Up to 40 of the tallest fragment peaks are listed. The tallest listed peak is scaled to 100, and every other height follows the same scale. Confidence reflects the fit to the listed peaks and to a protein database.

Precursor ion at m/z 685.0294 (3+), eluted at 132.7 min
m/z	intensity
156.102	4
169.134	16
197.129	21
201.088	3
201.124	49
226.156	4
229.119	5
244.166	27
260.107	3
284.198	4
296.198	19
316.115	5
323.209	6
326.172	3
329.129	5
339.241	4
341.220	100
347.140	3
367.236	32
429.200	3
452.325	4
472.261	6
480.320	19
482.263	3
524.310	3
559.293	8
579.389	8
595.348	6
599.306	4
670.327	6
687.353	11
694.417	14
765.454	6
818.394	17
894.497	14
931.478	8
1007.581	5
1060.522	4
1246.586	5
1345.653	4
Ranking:
1. DIPVVAIVDAELMQSMPPK	very high, 99%
Mods: none; Formula: C91H153N21O28S2; Calculated monoisotopic mass: 2052.0635 Da; Mass error: +1.4 ppm; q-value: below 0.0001; Protein: Alcohol dehydrogenase, iron-dependent (HMPREF0397_0443, D5RB58); Precursor neutral mass: 2052.066 Da; Order taken from the database: D1-I2, D9-A10, P18-K19
Peak assignments: {"y3+": 341.220, "a2+": 201.124, "PVVA internal": 367.236, "y2+": 244.166, "PV internal": 197.129, "PVVAI internal": 480.320, "PVV internal": 296.198, "y7+": 818.394, "PV-CO internal": 169.134, "y6+": 687.353, "y5+": 559.293, "y8+": 931.478, "PVVAIV internal": 579.389, "b6+": 595.348, "y4+": 472.261, "y6-NH3+": 670.327, "y3-H2O+": 323.209, "b2+": 229.119, "MQS-H2O internal": 329.129, "y11+": 1246.586, "DAE internal": 316.115, "y2-H2O+": 226.156, "y9+": 1060.522, "y12+": 1345.653, "VAI internal": 284.198, "DAEL internal": 429.200, "MQS internal": 347.140, "b3+": 326.172, "AE internal": 201.088, "MQ internal": 260.107, "b5+": 524.310}

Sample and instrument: Origin (species): Fusobacterium nucleatum subsp. nucleatum ATCC 23726. Sample conditions: strain: ATCC 23726; material: cells; genome: NZ_CP028109.1. Protein digestion was performed with trypsin. Spectra from Orbitrap Fusion, fragmentation method HCD.